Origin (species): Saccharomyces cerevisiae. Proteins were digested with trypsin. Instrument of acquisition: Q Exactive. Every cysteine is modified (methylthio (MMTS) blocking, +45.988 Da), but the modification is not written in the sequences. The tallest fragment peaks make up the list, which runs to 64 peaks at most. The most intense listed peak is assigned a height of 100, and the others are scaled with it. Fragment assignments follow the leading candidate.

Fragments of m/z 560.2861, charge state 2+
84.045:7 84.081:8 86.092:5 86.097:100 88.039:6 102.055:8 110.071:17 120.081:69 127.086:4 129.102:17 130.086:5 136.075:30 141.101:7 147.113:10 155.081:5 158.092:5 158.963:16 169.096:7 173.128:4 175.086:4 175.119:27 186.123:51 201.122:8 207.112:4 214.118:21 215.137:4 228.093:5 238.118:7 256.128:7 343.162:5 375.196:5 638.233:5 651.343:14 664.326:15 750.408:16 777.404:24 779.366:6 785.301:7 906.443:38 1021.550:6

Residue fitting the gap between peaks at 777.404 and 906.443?
gap=129.039; residue=glutamate (E); residue mass=129.043

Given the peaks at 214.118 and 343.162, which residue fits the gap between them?
Subtraction gives 129.044, which matches the residue mass of glutamate (E) (129.043).

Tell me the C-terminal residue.
Arginine, written R.

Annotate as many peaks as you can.
175.119 y1, 664.326 y5, 777.404 y6, 906.443 y7, 214.118 b2, 343.162 b3, 158.092 y1-NH3, 186.123 a2, 84.045 imm(E-H2O), 86.097 imm(L/I), 102.055 imm(E)

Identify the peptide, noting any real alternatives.
NVELLNCIR - very high, 99%

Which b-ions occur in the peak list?
b2 and b3.

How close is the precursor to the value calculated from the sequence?
The m/z calculates to 560.2861, so the error is 0.0 ppm.

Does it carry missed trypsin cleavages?
No missed sites.

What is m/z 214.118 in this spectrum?
m/z 214.118, ion b2, the first 2 residues (NV), charge 1+.